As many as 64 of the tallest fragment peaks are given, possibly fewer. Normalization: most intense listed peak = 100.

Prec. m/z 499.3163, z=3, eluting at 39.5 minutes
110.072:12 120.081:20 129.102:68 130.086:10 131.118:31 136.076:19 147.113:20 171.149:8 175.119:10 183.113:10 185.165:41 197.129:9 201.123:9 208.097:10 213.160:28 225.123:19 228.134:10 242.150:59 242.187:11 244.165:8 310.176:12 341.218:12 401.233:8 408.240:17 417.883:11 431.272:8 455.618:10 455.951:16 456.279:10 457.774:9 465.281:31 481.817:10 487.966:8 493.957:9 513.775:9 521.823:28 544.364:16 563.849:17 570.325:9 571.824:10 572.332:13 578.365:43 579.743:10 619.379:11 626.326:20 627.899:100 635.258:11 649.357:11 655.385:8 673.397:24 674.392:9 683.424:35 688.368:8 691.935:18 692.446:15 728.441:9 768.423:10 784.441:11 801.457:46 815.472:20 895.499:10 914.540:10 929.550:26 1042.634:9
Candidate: LQVLIKQEIQRK
ID confidence: 99%
Lower-ranked matches: nothing close
Mods: none | Precursor error: +1.7 ppm | Share of listed intensity explained: 57% | Protein: Nucleoporin p54 (NUP54, Q7Z3B4) | Position in protein: 387-398 | Measured neutral mass: 1494.927 Da
Labelled peaks: 129.102 -> y1-H2O, 130.086 -> y1-NH3, 147.113 -> y1, 185.165 -> internal VL-CO, 213.160 -> internal VL, 225.123 -> b2-NH3, 228.134 -> internal QV, 242.150 -> b2, 242.187 -> internal IK, 341.218 -> b3, 401.233 -> y6^2+, 431.272 -> y3, 456.279 -> y7-H2O^2+, 465.281 -> y7^2+, 521.823 -> y8^2+, 544.364 -> y4, 578.365 -> y9^2+, 619.379 -> y10-NH3^2+, 627.899 -> y10^2+, 655.385 -> y5-H2O, 673.397 -> y5, 691.935 -> y11^2+, 801.457 -> y6, 929.550 -> y7, 1042.634 -> y8

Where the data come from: Taxon: Homo sapiens. Fragmented by HCD.